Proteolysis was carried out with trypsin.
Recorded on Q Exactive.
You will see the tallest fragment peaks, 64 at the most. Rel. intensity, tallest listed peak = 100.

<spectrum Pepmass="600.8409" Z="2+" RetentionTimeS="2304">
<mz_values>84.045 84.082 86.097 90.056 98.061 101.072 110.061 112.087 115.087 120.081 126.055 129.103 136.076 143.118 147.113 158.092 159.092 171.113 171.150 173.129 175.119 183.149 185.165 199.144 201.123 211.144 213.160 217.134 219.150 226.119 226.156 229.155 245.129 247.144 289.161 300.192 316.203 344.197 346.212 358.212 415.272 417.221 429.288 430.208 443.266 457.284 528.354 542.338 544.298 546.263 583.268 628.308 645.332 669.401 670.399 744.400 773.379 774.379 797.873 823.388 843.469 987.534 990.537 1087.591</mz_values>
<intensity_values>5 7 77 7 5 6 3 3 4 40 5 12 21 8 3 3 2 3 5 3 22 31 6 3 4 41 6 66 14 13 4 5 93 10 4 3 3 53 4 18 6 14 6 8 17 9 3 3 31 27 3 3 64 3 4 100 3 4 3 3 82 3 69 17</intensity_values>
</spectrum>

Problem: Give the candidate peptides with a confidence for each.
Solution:
1. IPFVVVEQNR (prob. 0.99)

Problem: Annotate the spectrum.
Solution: E-H2O immonium = 84.045, L/I immonium = 86.097, Q immonium = 101.072, R-NH3 immonium = 112.087, F immonium = 120.081, y1-NH3+ = 158.092, int VV-CO = 171.150, y1+ = 175.119, a2+ = 183.149, int VV = 199.144, b2+ = 211.144, int PF-CO = 217.134, int FV-CO = 219.150, int PF = 245.129, int FV = 247.144, y2+ = 289.161, int PFV = 344.197, int FVV = 346.212, b3+ = 358.212, y3+ = 417.221, a4+ = 429.288, int PFVV = 443.266, b4+ = 457.284, int PFVVV = 542.338, y9++ = 544.298, y4+ = 546.263, y5-NH3+ = 628.308, y5+ = 645.332, y6+ = 744.400, y7+ = 843.469, y8+ = 990.537, y9+ = 1087.591

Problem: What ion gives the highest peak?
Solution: Ion y6+ is the peak at m/z 744.400: the last 6 residues (VVEQNR), charge 1+.

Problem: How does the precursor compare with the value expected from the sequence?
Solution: The calculated m/z comes out at 600.8404, for an error of +0.8 ppm.